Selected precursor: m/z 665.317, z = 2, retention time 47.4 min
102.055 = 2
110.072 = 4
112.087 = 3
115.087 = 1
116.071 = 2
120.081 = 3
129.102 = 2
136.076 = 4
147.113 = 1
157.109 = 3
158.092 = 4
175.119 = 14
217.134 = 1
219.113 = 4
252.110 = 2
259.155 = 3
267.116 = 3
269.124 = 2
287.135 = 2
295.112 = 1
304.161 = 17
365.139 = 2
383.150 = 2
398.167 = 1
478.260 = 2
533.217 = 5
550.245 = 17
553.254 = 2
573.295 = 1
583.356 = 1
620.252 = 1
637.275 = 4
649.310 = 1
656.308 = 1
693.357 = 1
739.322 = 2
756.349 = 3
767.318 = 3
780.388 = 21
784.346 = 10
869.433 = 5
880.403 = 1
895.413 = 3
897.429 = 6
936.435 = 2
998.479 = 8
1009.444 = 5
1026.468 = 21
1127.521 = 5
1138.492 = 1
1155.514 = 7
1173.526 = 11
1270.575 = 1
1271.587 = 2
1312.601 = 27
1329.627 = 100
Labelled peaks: 102.055 -> imm(E) | 112.087 -> imm(R-NH3) | 120.081 -> imm(F) | 157.109 -> y1-H2O | 158.092 -> y1-NH3 | 175.119 -> y1 | 287.135 -> y2-NH3 | 304.161 -> y2 | 533.217 -> b4-NH3 | 550.245 -> b4 | 620.252 -> b5-NH3 | 637.275 -> b5 | 656.308 -> precursor-H2O^2+ | 693.357 -> y5 | 756.349 -> a6 | 767.318 -> b6-NH3 | 780.388 -> y6 | 784.346 -> b6 | 869.433 -> a7 | 880.403 -> b7-NH3 | 895.413 -> y7 | 897.429 -> b7 | 998.479 -> a8 | 1009.444 -> b8-NH3 | 1026.468 -> b8 | 1127.521 -> a9 | 1138.492 -> b9-NH3 | 1155.514 -> b9 | 1173.526 -> y9 | 1329.627 -> precursor
Leading candidate: RFMDSFIEER (prob. 98%)
Elemental formula: C58H88N16O18S | Calculated mass: 1328.6183 Da | Backbone bonds with an ion: 8 of 9 | From protein: Basic membrane protein (tpn39b, A0A0B7GTT8) | Position in protein: 65-74 | Neutral mass: 1328.619 Da

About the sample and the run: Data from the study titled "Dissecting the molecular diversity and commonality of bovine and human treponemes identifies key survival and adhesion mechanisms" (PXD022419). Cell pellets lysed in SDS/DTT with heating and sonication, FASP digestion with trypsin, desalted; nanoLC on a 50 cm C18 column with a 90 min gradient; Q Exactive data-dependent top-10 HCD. Conditions of this sample: organism: Treponema phagedenis; material: cell pellet. Protease: trypsin. What were the spectra measured on? Q Exactive.